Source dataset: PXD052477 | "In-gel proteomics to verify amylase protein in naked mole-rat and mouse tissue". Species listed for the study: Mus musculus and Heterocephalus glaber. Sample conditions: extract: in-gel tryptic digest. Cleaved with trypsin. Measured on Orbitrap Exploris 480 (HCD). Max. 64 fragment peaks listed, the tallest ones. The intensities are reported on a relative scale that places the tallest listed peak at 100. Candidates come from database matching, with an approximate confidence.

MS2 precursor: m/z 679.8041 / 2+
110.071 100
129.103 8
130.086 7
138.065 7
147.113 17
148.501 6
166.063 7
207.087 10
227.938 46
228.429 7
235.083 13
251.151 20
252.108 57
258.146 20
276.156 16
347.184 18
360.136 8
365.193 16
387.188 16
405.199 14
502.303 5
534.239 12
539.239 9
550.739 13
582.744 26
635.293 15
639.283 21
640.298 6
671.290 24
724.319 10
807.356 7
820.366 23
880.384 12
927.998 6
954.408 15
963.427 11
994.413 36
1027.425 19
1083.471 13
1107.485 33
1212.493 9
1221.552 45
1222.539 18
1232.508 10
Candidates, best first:
- HNLC[Propionamide]GQTEEEK (confidence 90%)
Modifications: propionamide on C4
Chemical formula: C54H87N17O22S
Calculated mass: 1357.5932 Da
Cleavages seen: 9 of 10
Organism: Heterocephalus glaber
Assigned peaks: 147.113 y1, 276.156 y2, 405.199 y3, 534.239 y4, 635.293 y5, 820.366 y7, 994.413 y8, 1107.485 y9, 1221.552 y10, 252.108 b2, 365.193 b3, 539.239 b4, 724.319 b6, 954.408 b8, 1212.493 b10, 129.103 y1-18, 130.086 y1-17, 258.146 y2-18, 387.188 y3-18, 235.083 b2-17, 347.184 b3-18, 807.356 b7-18, 671.290 precursor-17(2+), 360.136 internal C[Propionamide]GQ, 110.071 Imm-H